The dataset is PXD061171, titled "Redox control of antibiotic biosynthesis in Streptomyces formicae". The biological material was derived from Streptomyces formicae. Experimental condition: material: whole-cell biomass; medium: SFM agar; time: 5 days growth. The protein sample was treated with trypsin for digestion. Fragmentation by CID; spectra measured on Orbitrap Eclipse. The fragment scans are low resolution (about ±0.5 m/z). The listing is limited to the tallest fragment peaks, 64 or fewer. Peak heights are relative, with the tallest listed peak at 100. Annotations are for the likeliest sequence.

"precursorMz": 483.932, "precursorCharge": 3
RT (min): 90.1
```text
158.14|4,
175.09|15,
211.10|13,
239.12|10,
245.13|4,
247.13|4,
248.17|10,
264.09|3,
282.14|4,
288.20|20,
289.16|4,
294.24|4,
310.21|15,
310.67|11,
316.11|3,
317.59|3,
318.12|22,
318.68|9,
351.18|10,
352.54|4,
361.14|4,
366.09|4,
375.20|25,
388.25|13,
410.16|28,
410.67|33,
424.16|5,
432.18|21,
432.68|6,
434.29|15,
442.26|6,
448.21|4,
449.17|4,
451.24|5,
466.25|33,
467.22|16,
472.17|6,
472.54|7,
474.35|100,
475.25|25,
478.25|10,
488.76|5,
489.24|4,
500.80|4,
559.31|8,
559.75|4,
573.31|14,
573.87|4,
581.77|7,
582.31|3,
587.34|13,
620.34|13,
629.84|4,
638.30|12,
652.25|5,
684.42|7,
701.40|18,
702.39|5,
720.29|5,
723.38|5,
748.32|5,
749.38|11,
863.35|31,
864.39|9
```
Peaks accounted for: 175.09 = y1, 288.20 = y2, 294.24 = y4++, 310.67 = b2++, 351.18 = y5++, 375.20 = b3++, 432.18 = b4++, 434.29 = b1, 474.35 = y3, 475.25 = y3 iso1, 478.25 = precursor-H2O+++, 488.76 = b5++, 581.77 = b6++, 587.34 = y4, 620.34 = b2, 638.30 = b7++, 684.42 = y5-NH3, 701.40 = y5, 702.39 = y5 iso1, 749.38 = b3, 863.35 = b4, 864.39 = b4 iso1
First choice: (tmtpro)-EWENIWLR
Certainty: 0.99
Mods: a TMTpro tag on the N-terminus
Molecular formula: C62[13C]7H101N15[15N]2O17
Cleavages seen: 7 of 7
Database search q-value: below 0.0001
Order not fixed by the main ion series: none